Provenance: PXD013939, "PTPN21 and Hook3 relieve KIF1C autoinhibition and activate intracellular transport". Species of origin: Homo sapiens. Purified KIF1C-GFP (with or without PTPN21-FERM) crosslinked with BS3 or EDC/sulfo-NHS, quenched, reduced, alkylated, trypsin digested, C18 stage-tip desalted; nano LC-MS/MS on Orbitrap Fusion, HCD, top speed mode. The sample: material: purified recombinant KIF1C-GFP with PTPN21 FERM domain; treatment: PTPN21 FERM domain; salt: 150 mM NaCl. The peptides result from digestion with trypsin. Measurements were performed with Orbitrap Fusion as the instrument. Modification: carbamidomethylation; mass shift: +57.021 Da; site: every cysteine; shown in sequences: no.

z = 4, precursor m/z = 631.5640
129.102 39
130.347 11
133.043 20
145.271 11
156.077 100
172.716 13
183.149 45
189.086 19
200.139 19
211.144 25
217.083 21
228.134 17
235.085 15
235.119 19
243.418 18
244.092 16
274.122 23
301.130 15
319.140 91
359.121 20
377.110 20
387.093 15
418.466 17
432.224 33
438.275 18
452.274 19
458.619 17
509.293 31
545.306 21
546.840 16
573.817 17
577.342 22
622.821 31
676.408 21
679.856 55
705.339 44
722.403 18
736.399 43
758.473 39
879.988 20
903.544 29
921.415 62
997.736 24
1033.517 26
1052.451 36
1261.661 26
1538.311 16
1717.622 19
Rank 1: KTPHLVNLNEDPLMSECLLYH (very high)
Modifications: only the fixed ones; Molecular formula: C111H175N29O34S2; Calculated monoisotopic mass: 2522.2298 Da; Cleavages seen: 14 of 20; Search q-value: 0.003; Cleavage: one end was not made by the enzyme; Residues the ladder does not order: K1-L5, N7-L8, S15-E16
Fragment matches:
* 156.077 = y1
* 319.140 = y2
* 921.415 = y7
* 679.856 = b12(2+)
* 183.149 = int PL-CO
* 705.339 = y5
* 736.399 = b13(2+)
* 1052.451 = y8
* 432.224 = y3
* 509.293 = b9(2+)
* 622.821 = b11-NH3(2+)
* 903.544 = b8
* 1261.661 = b11
* 211.144 = int PL
* 274.122 = int CL
* 577.342 = b5
* 676.408 = b6
* 217.083 = int SE
* 545.306 = y4
* 133.043 = immonium C(cam)
* 359.121 = int NED
* 377.110 = int SEC
* 235.119 = int PH
* 200.139 = int NL-CO
* 189.086 = int SE-CO
* 452.274 = b8(2+)
* 228.134 = int NL
* 573.817 = b10(2+)
* 244.092 = int NE
* 301.130 = y2-H2O